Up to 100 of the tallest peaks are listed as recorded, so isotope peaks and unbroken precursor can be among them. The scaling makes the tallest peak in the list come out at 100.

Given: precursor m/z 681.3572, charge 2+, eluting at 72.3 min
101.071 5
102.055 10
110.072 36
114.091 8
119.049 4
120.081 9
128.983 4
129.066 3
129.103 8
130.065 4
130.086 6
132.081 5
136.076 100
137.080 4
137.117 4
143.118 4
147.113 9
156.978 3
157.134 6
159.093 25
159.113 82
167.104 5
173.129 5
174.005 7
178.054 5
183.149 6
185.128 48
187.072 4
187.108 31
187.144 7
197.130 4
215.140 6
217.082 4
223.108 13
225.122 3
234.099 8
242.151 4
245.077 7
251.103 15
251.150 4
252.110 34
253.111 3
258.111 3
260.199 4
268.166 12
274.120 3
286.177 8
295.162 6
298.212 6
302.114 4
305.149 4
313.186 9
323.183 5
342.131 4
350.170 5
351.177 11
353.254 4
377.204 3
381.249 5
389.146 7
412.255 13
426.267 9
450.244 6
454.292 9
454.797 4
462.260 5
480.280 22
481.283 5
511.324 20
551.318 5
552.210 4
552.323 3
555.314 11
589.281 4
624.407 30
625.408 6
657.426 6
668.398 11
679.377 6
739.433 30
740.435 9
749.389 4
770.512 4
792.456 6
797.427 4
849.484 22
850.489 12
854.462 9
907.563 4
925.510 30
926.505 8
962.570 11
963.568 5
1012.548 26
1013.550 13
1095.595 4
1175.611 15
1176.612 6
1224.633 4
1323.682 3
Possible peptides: {"SVYSWDIVVQR(+10)": "secure"}
Mods: a heavy SILAC label on R11
Error: -1.2 ppm
Explained intensity: 52%
From protein: Eukaryotic translation initiation factor 3 subunit D (EIF3D, O15371)
Position in protein: 261-271
Precursor neutral mass: 1360.700 Da
Order taken from the database: S1-V2
Assignments:
mz,ion
101.071,immonium Q
136.076,immonium Y
137.080,immonium Y M+1
159.093,immonium W
159.113,a2
185.128,y1
187.108,b2
223.108,internal YS-CO
251.103,internal YS
274.120,internal SW
302.114,internal WD
313.186,y2
350.170,b3
389.146,internal SWD
412.255,y3
511.324,y4
552.210,internal YSWD
624.407,y5
625.408,y5 M+1
739.433,y6
740.435,y6 M+1
925.510,y7
926.505,y7 M+1
1012.548,y8
1013.550,y8 M+1
1175.611,y9
1176.612,y9 M+1

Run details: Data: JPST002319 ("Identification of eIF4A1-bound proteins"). The sample was sourced from Homo sapiens. The protein sample was treated with trypsin for digestion. Measurements were performed with Q Exactive as the instrument.